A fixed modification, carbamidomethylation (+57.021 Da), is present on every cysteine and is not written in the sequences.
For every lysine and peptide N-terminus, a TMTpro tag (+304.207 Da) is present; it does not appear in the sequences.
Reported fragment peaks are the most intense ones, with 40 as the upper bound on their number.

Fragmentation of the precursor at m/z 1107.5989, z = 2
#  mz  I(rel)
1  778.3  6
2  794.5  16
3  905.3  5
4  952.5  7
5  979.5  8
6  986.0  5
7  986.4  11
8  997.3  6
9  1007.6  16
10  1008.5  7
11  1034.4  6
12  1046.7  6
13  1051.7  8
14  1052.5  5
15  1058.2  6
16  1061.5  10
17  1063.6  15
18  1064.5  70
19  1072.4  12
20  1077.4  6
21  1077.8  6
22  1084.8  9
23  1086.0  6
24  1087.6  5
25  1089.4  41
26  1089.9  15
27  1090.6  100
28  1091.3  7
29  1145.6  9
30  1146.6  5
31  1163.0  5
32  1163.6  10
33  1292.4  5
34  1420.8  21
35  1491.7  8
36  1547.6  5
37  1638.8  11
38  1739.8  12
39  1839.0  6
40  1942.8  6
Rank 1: AVTFAGTVALSNCSGSLVR 0.99
PTMs: only the fixed ones
Elemental formula: C89[13C]7H161N25[15N]2O30S
Monoisotopic mass: 2213.1799 Da
Precursor mass error: +1.5 ppm
Intensity explained: 23%
Bonds covered: 9 of 18
Order not fixed by the main ion series: G6-T7, A9-L10, S11-N12, C13-R19
Explained peaks:
- 778.3: y(7)
- 979.5: y(9)
- 1163.6: y(11)
- 1420.8: y(14)
- 1491.7: y(15)
- 1638.8: y(16)
- 1739.8: y(17)
- 1839.0: y(18)
- 794.5: b(5)
- 952.5: b(7)
- 1051.7: b(8)
- 1145.6: y(11)-H2O

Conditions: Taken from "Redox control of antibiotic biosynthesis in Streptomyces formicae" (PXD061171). The analysed material came from Streptomyces formicae. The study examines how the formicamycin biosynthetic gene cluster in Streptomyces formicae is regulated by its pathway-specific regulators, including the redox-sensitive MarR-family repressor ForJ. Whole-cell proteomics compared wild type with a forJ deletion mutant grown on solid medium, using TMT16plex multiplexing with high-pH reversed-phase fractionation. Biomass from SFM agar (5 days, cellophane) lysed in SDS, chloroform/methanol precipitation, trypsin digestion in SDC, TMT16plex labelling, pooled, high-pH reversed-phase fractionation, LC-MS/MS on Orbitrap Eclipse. The sample: material: whole-cell biomass; medium: SFM agar; time: 5 days growth. The peptides result from digestion with trypsin. The measurements used Orbitrap Eclipse as the mass spectrometer and CID for fragmentation. Fragments were measured at unit resolution, so match them within 0.5 m/z.